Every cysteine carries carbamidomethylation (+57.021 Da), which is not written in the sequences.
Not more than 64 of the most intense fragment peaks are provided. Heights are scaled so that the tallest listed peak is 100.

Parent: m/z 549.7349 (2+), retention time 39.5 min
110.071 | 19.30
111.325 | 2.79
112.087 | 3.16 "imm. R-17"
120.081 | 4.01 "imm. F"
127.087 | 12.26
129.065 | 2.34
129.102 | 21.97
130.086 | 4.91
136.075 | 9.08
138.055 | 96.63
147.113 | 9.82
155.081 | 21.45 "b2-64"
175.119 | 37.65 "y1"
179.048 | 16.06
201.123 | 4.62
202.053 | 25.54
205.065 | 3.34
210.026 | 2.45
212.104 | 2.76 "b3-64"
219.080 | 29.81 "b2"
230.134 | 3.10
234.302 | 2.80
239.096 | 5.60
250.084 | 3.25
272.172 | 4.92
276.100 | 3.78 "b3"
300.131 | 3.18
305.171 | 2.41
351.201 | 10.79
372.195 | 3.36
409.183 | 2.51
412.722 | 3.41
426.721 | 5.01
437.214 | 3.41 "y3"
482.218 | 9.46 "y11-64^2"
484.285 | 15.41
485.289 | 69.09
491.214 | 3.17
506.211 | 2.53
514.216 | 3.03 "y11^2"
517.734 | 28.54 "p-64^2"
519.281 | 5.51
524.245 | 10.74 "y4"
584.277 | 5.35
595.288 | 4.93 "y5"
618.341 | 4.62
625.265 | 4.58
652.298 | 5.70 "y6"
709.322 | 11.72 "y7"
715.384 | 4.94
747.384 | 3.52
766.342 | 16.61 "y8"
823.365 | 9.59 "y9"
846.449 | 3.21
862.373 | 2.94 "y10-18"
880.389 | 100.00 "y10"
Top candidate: AM(ox)GGGGGASFDR
ID confidence: 99%
PTMs: oxidation on M2
Chemical formula: C43H67N15O17S
Calculated monoisotopic mass: 1097.4560 Da
Error: -0.7 ppm
Matched intensity: 43%
Bond coverage: 10 of 11
Source protein: Heterogeneous nuclear ribonucleoprotein M (HNRNPM, P52272)
Observed mass: 1097.455 Da
Residues the ladder does not order: F10-D11

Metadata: Source species: Homo sapiens. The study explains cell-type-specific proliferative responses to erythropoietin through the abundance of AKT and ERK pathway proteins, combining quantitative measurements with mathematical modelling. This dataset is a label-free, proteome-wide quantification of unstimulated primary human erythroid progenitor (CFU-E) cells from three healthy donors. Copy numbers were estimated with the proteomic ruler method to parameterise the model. Conditions of this sample: strain: primary erythroid progenitor (CFU-E) cells; material: whole cell lysate; clinical group: healthy donor; treatment: unstimulated, growth factor deprived; method: label-free LC-MS/MS, Q Exactive. Fragmentation technique: HCD.